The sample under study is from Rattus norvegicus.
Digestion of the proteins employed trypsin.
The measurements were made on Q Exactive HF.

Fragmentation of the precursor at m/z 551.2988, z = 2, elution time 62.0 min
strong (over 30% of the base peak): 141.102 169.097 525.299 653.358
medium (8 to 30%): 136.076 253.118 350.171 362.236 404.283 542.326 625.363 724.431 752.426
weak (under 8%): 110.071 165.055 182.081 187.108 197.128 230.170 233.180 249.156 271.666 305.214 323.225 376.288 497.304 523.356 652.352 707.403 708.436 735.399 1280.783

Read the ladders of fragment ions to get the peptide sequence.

The precursor m/z of 551.2988 at charge 2+ translates to a neutral mass of 1100.583 Da.

y ions, from the C-terminus, starting at water plus a proton (19.018):
y1 182.081: +163.063 = Y
y2 253.118: +71.037 = A
y3 350.171: +97.053 = P
From the last y ion up to MH+: 751.42 = a gap, not read here

Here is the b series, read from the N-terminus and starting from a proton (1.007):
b1 362.236: +361.229 = G with the terminal +304.21
b2 525.299: +163.063 = Y
b3 653.358: +128.059 = Q
b4 752.426: +99.068 = V
(MH+ - H2O) less the final b ion: 331.15 = a gap, not read here

The sequence assigned to this spectrum is (tmtpro)-GYQVPAY, and its computed mass is 1100.583 Da.

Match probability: 99%
Fragment matches: 136.076 imm Y; 141.102 PA-CO internal; 169.097 PA internal; 182.081 y1+; 197.128 VP internal; 253.118 y2+; 305.214 tag ion; 350.171 y3+; 362.236 b1+; 497.304 a2+; 525.299 b2+; 625.363 a3+; 653.358 b3+; 724.431 a4+; 735.399 b4-NH3+; 752.426 b4+